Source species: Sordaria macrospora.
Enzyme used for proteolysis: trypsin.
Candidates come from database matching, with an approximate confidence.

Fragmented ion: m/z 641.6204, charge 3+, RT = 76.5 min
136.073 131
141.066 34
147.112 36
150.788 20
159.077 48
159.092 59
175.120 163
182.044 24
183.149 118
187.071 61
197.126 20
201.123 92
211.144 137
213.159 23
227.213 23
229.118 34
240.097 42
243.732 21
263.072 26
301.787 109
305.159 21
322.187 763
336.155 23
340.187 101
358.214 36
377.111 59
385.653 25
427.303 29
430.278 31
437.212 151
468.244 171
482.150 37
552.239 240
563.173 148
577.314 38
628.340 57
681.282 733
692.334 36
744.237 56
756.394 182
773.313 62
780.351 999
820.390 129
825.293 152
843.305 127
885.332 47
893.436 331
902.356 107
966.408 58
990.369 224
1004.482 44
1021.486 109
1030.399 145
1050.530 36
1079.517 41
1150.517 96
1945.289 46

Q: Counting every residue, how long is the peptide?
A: The peptide has 16 residues.

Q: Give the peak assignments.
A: 175.120 -> y1 +R, 322.187 -> y2 +F, 437.212 -> y3 +D, 552.239 -> y4 +D, 681.282 -> y5 +E, 780.351 -> y6 +V, 893.436 -> y7 +I, 1021.486 -> y8 +Q, 1150.517 -> y9 +E, 187.071 -> b2 +GE, 563.173 -> b5 +NDM[+15.9949], 773.313 -> b7 +PL, 902.356 -> b8 +E, 1030.399 -> b9 +Q, 305.159 -> y2-NH3, 1004.482 -> y8-NH3, 885.332 -> b8-NH3, 966.408 -> b9-CH4SO, 159.077 -> a2, 183.149 -> int PL-CO, 201.123 -> int VE-CO, 211.144 -> int PL, 213.159 -> int IV, 229.118 -> int VE, 340.187 -> int PLE, 377.111 -> int NDM[+15.9949], 468.244 -> int PLEQ

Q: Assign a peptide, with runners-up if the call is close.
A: GENDM[+15.9949]PLEQIVEDDFR
Confidence: almost certain, 99%

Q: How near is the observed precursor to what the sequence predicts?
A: The theoretical value, m/z 641.6194, yields a relative error of +1.6 ppm.

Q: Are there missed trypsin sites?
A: It has none.